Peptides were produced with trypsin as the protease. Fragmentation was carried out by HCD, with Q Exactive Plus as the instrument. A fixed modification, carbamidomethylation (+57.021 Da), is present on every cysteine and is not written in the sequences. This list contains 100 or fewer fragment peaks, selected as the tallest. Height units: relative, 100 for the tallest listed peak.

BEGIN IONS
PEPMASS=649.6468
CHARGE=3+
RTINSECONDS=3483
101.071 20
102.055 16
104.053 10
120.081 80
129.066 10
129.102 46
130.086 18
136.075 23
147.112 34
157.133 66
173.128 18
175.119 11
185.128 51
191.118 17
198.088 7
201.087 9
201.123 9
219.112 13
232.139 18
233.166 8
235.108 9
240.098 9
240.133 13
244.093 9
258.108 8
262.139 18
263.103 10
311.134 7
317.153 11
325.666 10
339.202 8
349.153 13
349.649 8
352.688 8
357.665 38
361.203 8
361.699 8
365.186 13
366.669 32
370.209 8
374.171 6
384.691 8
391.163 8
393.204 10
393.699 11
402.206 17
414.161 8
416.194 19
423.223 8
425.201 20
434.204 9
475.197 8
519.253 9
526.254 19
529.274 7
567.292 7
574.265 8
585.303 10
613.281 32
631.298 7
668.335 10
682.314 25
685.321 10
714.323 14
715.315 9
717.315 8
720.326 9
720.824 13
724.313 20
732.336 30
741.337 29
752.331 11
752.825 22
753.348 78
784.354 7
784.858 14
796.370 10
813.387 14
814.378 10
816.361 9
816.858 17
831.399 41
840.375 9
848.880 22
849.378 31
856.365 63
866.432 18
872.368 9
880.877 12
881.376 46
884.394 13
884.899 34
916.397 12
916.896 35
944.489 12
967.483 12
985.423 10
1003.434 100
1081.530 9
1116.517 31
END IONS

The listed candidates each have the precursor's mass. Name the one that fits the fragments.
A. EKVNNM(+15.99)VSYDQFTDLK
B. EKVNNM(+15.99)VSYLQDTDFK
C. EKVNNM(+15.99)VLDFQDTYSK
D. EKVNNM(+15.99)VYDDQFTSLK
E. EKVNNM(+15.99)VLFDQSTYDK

The answer is E. b and y ions matched: 7 for A, 8 for B, 10 for C, 6 for D and 14 for E.

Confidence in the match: 99%
Ion assignments: y1 147.112, y2 262.139, y3 425.201, y4 526.254, y5 613.281, y6 741.337, y7 856.365, y8 1003.434, y9 1116.517, b5 585.303, b6 732.336, b6^2 366.669, b7 831.399, b8 944.489, y1-H2O 129.102, y1-NH3 130.086, y6-NH3 724.313, y8-H2O 985.423, b2-H2O 240.133, b3-H2O 339.202, b5-H2O 567.292, b6-CH4SO 668.335, b6-H2O 714.323, b6-H2O^2 357.665, b7-H2O 813.387, b7-NH3 814.378, b13-NH3^2 753.348, a1 102.055, FD-CO internal 235.108, DQ internal 244.093, FD internal 263.103, FDQ internal 391.163, VNNM(+15.99) internal 475.197, Imm-Q 101.071, Imm-M 104.053, Imm-F 120.081, Imm-Y 136.075